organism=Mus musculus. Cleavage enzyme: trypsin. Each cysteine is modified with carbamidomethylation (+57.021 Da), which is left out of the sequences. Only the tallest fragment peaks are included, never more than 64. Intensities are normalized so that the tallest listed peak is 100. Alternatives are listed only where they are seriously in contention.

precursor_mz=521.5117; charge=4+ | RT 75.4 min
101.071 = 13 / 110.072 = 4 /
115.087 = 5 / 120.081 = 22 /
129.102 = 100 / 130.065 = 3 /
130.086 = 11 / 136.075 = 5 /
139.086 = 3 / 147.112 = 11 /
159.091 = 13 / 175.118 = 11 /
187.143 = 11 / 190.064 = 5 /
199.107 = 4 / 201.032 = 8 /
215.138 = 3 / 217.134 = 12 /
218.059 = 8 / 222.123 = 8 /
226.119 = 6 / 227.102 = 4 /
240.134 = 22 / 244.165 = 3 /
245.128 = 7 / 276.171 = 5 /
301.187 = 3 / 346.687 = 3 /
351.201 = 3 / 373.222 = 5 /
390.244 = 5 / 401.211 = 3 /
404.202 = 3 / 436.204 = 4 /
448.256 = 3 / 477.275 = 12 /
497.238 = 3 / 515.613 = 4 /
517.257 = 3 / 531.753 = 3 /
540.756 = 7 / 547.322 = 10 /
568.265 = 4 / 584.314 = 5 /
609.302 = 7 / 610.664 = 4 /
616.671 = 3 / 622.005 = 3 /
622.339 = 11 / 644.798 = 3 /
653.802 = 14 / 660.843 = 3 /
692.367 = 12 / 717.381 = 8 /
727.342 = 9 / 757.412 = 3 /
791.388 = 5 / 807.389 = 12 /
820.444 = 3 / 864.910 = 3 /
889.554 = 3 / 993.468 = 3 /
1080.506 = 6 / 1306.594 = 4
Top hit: EKPFKFPESWDSQSSKR
Match confidence: 99%
Modifications: none
Molecular formula: C94H139N25O29
Theoretical neutral mass: 2082.0171 Da
Share of listed intensity explained: 41%
Bonds covered: 12 of 16
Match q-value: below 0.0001
Neutral mass: 2082.018 Da
Fragment ions:
ion	m/z
y1	175.12
y3	390.24
y4	477.28
y6	692.37
y6²⁺	346.69
y7	807.39
y7²⁺	404.20
y8	993.47
y8²⁺	497.24
y9	1080.51
y9²⁺	540.76
y11	1306.59
y11²⁺	653.80
y11³⁺	436.20
y12²⁺	727.34
y13²⁺	791.39
y14²⁺	864.91
y15³⁺	609.30
y3-NH3	373.22
y9-H2O²⁺	531.75
y11-H2O²⁺	644.80
b2-H2O	240.13
parent-NH3⁴⁺	517.26
Imm-Q	101.07
Imm-F	120.08
Imm-W	159.09